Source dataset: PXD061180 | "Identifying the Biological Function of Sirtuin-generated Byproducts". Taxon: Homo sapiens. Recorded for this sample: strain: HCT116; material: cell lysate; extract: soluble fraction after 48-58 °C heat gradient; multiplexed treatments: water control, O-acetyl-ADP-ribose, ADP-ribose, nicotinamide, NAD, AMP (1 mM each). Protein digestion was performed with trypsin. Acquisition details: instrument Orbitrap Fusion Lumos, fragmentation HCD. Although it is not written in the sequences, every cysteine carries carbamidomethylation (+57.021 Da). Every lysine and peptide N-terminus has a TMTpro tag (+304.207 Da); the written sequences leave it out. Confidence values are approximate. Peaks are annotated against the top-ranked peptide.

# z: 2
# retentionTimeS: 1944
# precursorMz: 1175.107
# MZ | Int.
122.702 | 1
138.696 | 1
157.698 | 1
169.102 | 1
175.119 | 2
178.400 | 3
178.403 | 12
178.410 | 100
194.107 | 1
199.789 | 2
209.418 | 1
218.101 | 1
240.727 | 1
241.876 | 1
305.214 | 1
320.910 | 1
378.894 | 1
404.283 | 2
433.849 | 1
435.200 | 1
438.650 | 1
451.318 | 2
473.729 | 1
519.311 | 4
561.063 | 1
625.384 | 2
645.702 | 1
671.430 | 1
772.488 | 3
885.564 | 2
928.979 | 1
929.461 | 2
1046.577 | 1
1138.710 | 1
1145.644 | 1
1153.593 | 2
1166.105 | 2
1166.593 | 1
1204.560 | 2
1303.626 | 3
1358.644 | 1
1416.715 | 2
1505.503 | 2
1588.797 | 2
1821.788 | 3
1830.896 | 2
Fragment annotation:
y1 +R: 175.12
y11: 1204.56
y12 +V: 1303.63
y13 +I: 1416.72
y15 +TA: 1588.80
y17 +QN: 1830.90
b1 +V: 404.28
b2 +D: 519.31
b7: 1046.58
b8 +V: 1145.64
p-H2O++: 1166.11
p-NH3++: 1166.59
whole tag: 305.21
Candidate: VDQNTAIVGSTTGSNYYVR - very likely
Modified residues: only the fixed ones
Formula: C95[13C]7H162N26[15N]2O35
Share of listed intensity explained: 14%
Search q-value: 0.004
Taxon: Homo sapiens
Peptide ends: one end was not made by the enzyme
Order not fixed by the main ion series: Q3-N4, T5-A6, G9-V18